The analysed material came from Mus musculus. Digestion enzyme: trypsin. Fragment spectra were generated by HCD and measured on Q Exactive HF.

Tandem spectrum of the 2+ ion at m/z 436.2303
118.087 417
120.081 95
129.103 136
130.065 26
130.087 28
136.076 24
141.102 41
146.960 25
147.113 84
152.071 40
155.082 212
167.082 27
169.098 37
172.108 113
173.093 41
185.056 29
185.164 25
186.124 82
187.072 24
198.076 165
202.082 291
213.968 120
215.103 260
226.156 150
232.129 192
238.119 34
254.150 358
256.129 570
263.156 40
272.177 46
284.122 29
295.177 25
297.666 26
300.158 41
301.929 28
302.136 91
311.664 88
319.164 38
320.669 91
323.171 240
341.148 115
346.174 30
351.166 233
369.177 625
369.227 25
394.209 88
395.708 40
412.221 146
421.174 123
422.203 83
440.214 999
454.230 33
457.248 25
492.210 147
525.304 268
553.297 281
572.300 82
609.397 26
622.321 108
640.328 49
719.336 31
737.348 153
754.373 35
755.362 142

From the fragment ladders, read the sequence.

The precursor ion at m/z 436.2303 carries charge 2+, so its neutral mass is 870.446 Da.

The y ladder begins at 19.018 (water plus a proton) and is read from the C-terminus:
y1 118.087: +99.069 = V
y2 232.129: +114.042 = N
y3 319.164: +87.035 = S
From the last y ion to the whole peptide (MH+): 552.29 = unidentified residues

b series, read from the N-terminus, beginning at a proton (1.007):
b2 155.082: +154.075 = a gap that could be G + P
b3 254.150: +99.068 = V
b4 369.177: +115.027 = D
b5 440.214: +71.037 = A
b6 553.297: +113.083 = L/I
b7 640.328: +87.031 = S
b8 754.373: +114.045 = N
Delta (MH+ - H2O - last b): 99.07 = V

From these steps alone: [154.075]VDALSNV. Each L may be isoleucine.

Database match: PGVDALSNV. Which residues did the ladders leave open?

154.075 = PG (calculated 154.074)
Whole peptide: calculated 870.445 Da, measured 870.446.

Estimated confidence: confident, 99%
Peak identities: 118.087: y1, 232.129: y2, 319.164: y3, 155.082: b2, 254.150: b3, 369.177: b4, 440.214: b5, 553.297: b6, 640.328: b7, 754.373: b8, 215.103: y2-NH3, 302.136: y3-NH3, 351.166: b4-H2O, 422.203: b5-H2O, 622.321: b7-H2O, 737.348: b8-NH3, 226.156: a3, 412.221: a5, 525.304: a6, 187.072: int(DA), 202.082: int(SN), 300.158: int(DAL)